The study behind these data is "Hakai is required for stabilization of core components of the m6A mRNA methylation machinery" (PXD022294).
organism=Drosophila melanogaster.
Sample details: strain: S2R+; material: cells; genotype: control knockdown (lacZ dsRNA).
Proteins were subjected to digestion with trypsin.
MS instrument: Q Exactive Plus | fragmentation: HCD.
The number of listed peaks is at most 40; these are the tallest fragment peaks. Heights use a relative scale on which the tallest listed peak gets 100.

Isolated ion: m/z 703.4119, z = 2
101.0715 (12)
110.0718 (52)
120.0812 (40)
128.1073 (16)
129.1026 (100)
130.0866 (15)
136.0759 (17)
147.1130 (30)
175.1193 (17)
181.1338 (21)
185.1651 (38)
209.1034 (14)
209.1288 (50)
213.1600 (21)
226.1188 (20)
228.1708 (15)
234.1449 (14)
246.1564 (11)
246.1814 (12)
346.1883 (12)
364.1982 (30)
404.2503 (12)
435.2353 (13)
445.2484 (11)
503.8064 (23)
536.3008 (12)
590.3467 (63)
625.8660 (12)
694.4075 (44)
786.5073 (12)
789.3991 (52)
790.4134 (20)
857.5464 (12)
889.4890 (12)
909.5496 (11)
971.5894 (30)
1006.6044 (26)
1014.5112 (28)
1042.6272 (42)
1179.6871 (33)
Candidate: (+42.01)-LAHANAAVVLSAVK
Conf.: moderate, 75%
Next best: something unlisted - very weak, 25%
Peak identities: immonium H at 110.0718, a1 at 128.1073, y1-H2O at 129.1026, y1-NH3 at 130.0866, y1 at 147.1130, internal-VL-CO at 185.1651, internal-AH at 209.1034, b2-H2O at 209.1288, internal-VL at 213.1600, y2-H2O at 228.1708, y2 at 246.1814, b3-H2O at 346.1883, b3 at 364.1982, y4 at 404.2503, b4 at 435.2353, b9 2+ at 445.2484, b11-H2O 2+ at 536.3008, y12 2+ at 590.3467, y13 2+ at 625.8660, p-H2O 2+ at 694.4075, y8 at 786.5073, b8 at 790.4134, y9 at 857.5464, b9 at 889.4890, y10 at 971.5894, y11 at 1042.6272, y12 at 1179.6871